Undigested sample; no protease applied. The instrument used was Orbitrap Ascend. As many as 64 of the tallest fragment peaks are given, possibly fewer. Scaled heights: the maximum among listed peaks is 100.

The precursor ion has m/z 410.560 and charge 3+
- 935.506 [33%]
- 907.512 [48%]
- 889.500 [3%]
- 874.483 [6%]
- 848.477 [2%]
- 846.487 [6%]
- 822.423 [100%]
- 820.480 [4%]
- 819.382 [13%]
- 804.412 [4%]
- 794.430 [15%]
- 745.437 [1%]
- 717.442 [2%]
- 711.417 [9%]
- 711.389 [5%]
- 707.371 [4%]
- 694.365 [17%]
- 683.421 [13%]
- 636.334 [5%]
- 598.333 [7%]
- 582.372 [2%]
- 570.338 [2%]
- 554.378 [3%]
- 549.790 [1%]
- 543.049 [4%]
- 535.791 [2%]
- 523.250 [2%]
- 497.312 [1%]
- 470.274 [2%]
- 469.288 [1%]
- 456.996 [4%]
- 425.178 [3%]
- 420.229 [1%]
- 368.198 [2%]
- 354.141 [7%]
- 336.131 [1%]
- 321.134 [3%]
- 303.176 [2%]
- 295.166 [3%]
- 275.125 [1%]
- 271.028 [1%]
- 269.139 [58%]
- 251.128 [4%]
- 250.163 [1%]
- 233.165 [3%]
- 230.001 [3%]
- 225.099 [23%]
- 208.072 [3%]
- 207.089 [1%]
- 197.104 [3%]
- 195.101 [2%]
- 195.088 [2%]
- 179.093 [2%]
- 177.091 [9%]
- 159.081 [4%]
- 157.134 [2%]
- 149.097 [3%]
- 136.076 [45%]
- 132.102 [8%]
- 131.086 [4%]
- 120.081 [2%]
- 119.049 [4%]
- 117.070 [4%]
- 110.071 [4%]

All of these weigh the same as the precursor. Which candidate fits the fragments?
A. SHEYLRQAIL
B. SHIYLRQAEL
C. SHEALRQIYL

Option C.

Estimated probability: 99%
What each peak is: imm. H 110.07 | y1 132.10 | imm. Y 136.08 | a2 197.10 | b2-H2O 207.09 | b2 225.10 | y2 295.17 | b3-H2O 336.13 | b3 354.14 | b4 425.18 | int(ALRQ) 469.29 | int(EALR) 470.27 | b9^2 549.79 | b6 694.37 | a7 794.43 | b7-H2O 804.41 | b7 822.42 | a8 907.51 | b8 935.51